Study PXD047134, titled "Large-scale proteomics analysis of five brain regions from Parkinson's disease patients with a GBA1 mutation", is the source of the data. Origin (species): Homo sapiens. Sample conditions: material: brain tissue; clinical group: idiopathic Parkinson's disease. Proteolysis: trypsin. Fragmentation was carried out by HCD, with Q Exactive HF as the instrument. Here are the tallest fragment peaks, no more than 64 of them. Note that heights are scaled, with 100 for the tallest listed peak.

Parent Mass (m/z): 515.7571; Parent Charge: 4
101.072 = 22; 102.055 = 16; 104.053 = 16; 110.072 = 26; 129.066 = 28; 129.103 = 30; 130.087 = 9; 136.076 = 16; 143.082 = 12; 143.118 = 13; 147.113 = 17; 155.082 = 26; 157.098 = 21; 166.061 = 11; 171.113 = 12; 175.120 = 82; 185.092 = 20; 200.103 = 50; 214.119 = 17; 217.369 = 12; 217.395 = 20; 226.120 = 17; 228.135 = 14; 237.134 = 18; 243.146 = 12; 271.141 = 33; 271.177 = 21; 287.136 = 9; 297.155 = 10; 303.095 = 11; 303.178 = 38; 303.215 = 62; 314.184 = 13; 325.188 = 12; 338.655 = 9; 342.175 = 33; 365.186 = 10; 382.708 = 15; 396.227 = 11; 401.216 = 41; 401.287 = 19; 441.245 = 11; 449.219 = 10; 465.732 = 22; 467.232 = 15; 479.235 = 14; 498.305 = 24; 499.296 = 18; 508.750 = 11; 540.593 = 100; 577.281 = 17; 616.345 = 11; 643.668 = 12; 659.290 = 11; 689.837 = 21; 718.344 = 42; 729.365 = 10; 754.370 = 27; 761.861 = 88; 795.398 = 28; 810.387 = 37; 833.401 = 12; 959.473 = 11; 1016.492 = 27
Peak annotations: 101.072 -> a2; 110.072 -> immonium H; 129.066 -> b2; 143.082 -> internal AA; 143.118 -> internal AV-CO; 155.082 -> internal GP; 157.098 -> internal PS-CO; 171.113 -> internal AV; 175.120 -> y1; 185.092 -> internal PS; 200.103 -> b3; 214.119 -> internal AAA; 226.120 -> internal PGA; 243.146 -> a4; 271.141 -> b4; 303.215 -> y2; 314.184 -> a5; 342.175 -> b5; 401.216 -> y3-NH3; 441.245 -> b6; 479.235 -> y17 3+; 508.750 -> y12 2+; 540.593 -> y19 3+; 577.281 -> y13 2+; 689.837 -> y16 2+; 718.344 -> y17 2+; 761.861 -> y18 2+; 810.387 -> y19 2+; 959.473 -> y11; 1016.492 -> y12
Proposed peptide: GAAAAVPSGPGAHGGGGGGGAQDKR
ID confidence: confident, 99%
Other possibilities: nothing close
Monoisotopic mass: 2058.9944 Da | Intensity explained: 63% | Bond coverage: 13 of 24 | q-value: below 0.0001 | Protein: BTB/POZ domain-containing protein KCTD8 (KCTD8, Q6ZWB6) | Protein positions: 181-205